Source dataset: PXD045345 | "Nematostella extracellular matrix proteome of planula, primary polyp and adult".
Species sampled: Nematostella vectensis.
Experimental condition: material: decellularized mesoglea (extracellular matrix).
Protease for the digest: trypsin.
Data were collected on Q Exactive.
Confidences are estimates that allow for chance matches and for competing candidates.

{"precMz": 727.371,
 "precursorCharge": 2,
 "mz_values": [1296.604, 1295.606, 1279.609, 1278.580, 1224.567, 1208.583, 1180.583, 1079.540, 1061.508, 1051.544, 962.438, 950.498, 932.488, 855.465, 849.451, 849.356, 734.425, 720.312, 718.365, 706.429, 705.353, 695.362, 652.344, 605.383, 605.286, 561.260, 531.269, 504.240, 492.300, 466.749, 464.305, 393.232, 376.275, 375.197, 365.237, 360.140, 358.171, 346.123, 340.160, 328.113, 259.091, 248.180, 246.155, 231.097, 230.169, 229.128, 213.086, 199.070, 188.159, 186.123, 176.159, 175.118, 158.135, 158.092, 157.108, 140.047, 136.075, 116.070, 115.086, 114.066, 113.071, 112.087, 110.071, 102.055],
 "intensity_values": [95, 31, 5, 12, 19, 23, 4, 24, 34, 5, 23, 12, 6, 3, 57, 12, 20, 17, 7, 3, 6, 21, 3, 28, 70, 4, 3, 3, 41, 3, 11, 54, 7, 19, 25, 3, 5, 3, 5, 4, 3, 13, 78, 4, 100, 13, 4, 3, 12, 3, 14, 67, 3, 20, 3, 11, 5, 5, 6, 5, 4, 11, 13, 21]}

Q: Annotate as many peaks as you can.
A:
y1 +R 175.118
y2 +A 246.155
y3 +E 375.197
y4 +E 504.240
y5 +T 605.286
y6 +D 720.312
y7 +E 849.356
y8 +I 962.438
y9 +V 1061.508
b1 +(tmt)-Y 393.232
b2 +V 492.300
b3 +I 605.383
b4 +E 734.425
b5 +D 849.451
b6 +T 950.498
b7 +E 1079.540
b8 +E 1208.583
b9 +A 1279.609
y1-H2O 157.108
y1-NH3 158.092
y2-NH3 229.128
y3-NH3 358.171
b6-H2O 932.488
a1 365.237
a2 464.305
a4 706.429
a7 1051.544
a8 1180.583
p-H2O++ 718.365
int. TE-H2O 213.086
int. TE 231.097
int. EE 259.091
int. EDT-H2O 328.113
int. EDT 346.123
int. TEE 360.140
imm. E 102.055
imm. R-NH3 112.087
imm. Y 136.075
intact tag 230.169

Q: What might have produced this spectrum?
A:
1. (tmt)-YVIEDTEEAR: 99%

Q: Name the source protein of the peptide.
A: Methionine synthase (NEMVEDRAFT_v1g245922, A7SKT1), residues 598 to 607.

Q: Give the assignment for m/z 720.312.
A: At m/z 720.312 the ion is y6, which denotes the last 6 residues (DTEEAR), charge 1+.

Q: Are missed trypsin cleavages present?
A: It has none.

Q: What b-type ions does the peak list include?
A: b1, b2, b3, b4, b5, b6, b7, b8 and b9.